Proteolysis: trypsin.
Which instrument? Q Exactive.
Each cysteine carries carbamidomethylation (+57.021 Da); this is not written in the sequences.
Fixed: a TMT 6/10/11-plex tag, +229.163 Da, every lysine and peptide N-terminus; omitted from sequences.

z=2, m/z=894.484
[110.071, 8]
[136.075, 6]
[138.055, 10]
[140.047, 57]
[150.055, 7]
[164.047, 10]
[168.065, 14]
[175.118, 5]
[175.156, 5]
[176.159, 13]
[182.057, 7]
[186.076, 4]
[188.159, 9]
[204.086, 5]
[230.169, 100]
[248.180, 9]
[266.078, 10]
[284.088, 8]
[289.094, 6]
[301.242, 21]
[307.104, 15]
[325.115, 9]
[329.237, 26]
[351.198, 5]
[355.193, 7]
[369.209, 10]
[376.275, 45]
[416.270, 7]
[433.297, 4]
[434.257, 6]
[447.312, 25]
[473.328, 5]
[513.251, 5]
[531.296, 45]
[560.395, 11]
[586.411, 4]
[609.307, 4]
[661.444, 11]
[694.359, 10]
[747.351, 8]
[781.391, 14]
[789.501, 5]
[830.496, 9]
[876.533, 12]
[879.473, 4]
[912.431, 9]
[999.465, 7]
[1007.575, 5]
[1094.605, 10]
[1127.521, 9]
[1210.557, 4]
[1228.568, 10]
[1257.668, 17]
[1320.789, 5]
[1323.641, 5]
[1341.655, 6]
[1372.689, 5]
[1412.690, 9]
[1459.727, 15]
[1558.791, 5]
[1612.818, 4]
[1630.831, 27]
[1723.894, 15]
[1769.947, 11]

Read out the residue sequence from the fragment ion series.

The neutral mass calculated from the precursor m/z 894.484 and charge 2+ is 1786.953 Da.

From a start of water plus a proton (19.018), the y ions read from the C-terminal end:
y1 376.275: +357.257 = K(+229.16)
y2 447.312: +71.037 = A
y3 560.395: +113.083 = L/I
y4 661.444: +101.049 = T
y5 789.501: +128.057 = Q
y6 876.533: +87.032 = S
y7 1007.575: +131.042 = M
y8 1094.605: +87.030 = S
y9 1257.668: +163.063 = Y
y10 1372.689: +115.021 = D
y11 1459.727: +87.038 = S
From the final y ion to the whole peptide (MH+): 328.23 = V with the terminal +229.16

Starting from a proton (1.007), the b series reads from the N-terminus:
b1 329.237: +328.230 = V with the terminal +229.16
b2 416.270: +87.033 = S
b3 531.296: +115.026 = D
b4 694.359: +163.063 = Y
b5 781.391: +87.032 = S
b6 912.431: +131.040 = M
b7 999.465: +87.034 = S
b8 1127.521: +128.056 = Q
b9 1228.568: +101.047 = T
b10 1341.655: +113.087 = L/I
b11 1412.690: +71.035 = A
Subtract the last b ion from the whole peptide (MH+, less water): 357.26 = K(+229.16)

Peptide match VSDYSMSQTLAK; calc. mass 1786.954 Da. The ladders do not distinguish L from I.

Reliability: 99%
Ion assignments:
mz,ion
136.075,imm Y
230.169,cleaved tag
301.242,a1
329.237,b1
376.275,y1
416.270,b2
447.312,y2
531.296,b3
560.395,y3
661.444,y4
694.359,b4
781.391,b5
789.501,y5
876.533,y6
912.431,b6
999.465,b7
1007.575,y7
1094.605,y8
1127.521,b8
1210.557,b9-H2O
1228.568,b9
1257.668,y9
1323.641,b10-H2O
1341.655,b10
1372.689,y10
1412.690,b11
1459.727,y11